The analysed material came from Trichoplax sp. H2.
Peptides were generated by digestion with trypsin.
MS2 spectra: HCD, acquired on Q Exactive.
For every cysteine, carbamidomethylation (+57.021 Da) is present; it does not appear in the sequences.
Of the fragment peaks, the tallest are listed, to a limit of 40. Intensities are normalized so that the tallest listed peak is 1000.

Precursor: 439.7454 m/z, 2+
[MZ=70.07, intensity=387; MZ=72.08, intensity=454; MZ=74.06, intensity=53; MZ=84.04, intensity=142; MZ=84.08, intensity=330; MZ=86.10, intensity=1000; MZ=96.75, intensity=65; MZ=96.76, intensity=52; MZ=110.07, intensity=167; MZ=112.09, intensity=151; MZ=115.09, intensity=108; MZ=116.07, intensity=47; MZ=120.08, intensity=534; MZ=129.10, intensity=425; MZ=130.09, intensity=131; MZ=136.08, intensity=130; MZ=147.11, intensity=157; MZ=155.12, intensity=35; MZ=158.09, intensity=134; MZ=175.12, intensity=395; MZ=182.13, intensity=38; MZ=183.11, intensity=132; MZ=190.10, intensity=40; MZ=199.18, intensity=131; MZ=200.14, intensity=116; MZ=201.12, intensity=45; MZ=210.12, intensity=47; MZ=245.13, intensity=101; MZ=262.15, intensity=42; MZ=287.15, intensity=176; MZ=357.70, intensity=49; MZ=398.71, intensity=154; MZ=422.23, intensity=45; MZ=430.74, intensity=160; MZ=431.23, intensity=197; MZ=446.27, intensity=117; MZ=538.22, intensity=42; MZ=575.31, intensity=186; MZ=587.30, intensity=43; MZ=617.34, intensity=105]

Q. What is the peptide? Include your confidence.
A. FREAISR - highly likely, 95%

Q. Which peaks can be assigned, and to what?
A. 84.04: Imm-E-H2O; 86.10: Imm-L/I; 112.09: Imm-R-NH3; 120.08: Imm-F; 158.09: y1-NH3; 175.12: y1; 183.11: internal IS-H2O; 201.12: internal IS; 245.13: y2-NH3; 262.15: y2; 287.15: b2-NH3; 357.70: y6-NH3++; 430.74: parent-H2O++; 431.23: parent-NH3++; 446.27: y4; 575.31: y5; 617.34: b5

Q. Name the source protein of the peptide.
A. Phosphoglycerate kinase (TRIADDRAFT_63295, B3RX85, Trichoplax adhaerens), residues 321 to 327.

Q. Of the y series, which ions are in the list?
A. y1, y2, y4 and y5.

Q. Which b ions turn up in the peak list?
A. b5.